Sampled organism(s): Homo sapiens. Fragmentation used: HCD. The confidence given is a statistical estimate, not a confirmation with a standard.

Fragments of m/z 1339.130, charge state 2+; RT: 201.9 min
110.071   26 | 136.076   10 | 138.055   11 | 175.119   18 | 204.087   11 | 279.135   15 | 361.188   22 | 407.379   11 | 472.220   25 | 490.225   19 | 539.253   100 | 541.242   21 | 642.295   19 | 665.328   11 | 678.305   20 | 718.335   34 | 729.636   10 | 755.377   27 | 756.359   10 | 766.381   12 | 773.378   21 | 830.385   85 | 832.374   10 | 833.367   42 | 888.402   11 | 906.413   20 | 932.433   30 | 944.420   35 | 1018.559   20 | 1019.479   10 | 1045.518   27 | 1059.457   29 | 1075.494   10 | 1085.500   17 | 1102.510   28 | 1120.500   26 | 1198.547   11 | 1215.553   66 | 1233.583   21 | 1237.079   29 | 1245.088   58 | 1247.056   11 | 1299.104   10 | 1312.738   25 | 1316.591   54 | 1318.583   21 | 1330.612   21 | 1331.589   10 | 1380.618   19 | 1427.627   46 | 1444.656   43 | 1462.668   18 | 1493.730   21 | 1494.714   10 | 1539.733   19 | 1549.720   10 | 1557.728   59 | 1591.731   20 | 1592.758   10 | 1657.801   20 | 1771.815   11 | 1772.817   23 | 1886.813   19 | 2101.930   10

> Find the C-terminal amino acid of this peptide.
M = methionine.

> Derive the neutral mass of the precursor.
It is 2676.245 Da, since (m/z − 1.00728) × 2 gives that value.

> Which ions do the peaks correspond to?
y2 = 279.135; y4 = 539.253; y7 = 830.385; y8 = 944.420; y9 = 1059.457; y11 = 1215.553; y12 = 1316.591; y13 = 1444.656; y14 = 1557.728; y16 = 1771.815; y17 = 1886.813; y23^2+ = 1245.088; b7 = 678.305; b9 = 906.413; b11 = 1120.500; b12 = 1233.583; y7-CH4SO = 766.381; y13-NH3 = 1427.627; y14-CH4SO = 1493.730; y14-H2O = 1539.733; b8-H2O = 773.378; b9-H2O = 888.402; b11-H2O = 1102.510; precursor-NH3^2+ = 1330.612; internal-PSGFT = 490.225; Imm-H = 110.071; Imm-Y = 136.076; y16 isotope = 1772.817

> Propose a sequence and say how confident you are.
STPSGFTLDDVIQTGVDNPGHPYIM(ox)
Posterior probability: 99%